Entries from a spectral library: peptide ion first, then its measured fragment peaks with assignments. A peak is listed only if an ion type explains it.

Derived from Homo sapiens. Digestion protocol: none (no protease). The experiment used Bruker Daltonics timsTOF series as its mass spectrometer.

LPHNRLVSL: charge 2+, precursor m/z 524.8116
(309.670 3%) "b5++"
(348.201 2%) "b3"
(410.746 2%) "y7-H2O++"
(411.232 3%) "y7-NH3++"
(459.764 2%) "y8-NH3++"
(483.296 3%) "NRLV internal"
(515.805 3%) "precursor-H2O++"
(521.283 2%) "HNRL internal"
(587.382 7%) "y5"
(618.341 3%) "b5"
(701.426 42%) "y6"
(717.407 6%) "PHNRLV internal"
(731.422 2%) "b6"
(830.494 11%) "b7"
(838.482 100%) "y7"
(899.520 3%) "b8-H2O"
(935.537 64%) "y8"
(1048.618 33%) "precursor"
Chance of being right: 99%

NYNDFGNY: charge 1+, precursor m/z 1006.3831
(278.108 38%) "b2"
(392.149 12%) "b3"
(434.165 20%) "NDFG internal"
(490.156 32%) "b4-NH3"
(500.209 25%) "y4"
(507.176 100%) "b4"
(597.219 32%) "y5-H2O"
(626.242 28%) "a5"
(637.216 26%) "b5-NH3"
(654.245 28%) "b5"
(694.246 61%) "b6-NH3"
(711.270 34%) "b6"
(712.259 14%) "y6-NH3"
(808.276 19%) "b7-NH3"
(825.291 12%) "b7"
(988.368 26%) "precursor-H2O"
(989.363 47%) "precursor-NH3"
Chance of being right: 99%

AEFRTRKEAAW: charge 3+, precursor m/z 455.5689
(276.129 1%) "y2"
(504.233 4%) "b4"
(647.333 1%) "y10++"
(744.371 1%) "b6-NH3"
(761.382 2%) "b6"
(889.497 7%) "b7"
(1000.509 5%) "b8-H2O"
(1018.557 20%) "b8"
(1061.578 26%) "a9"
(1072.549 3%) "b9-NH3"
(1089.549 38%) "b9"
(1132.610 100%) "a10"
(1160.608 85%) "b10"
(1164.609 6%) "y9"
(1276.648 3%) "y10-NH3"
(1364.694 30%) "precursor"
Chance of being right: 99%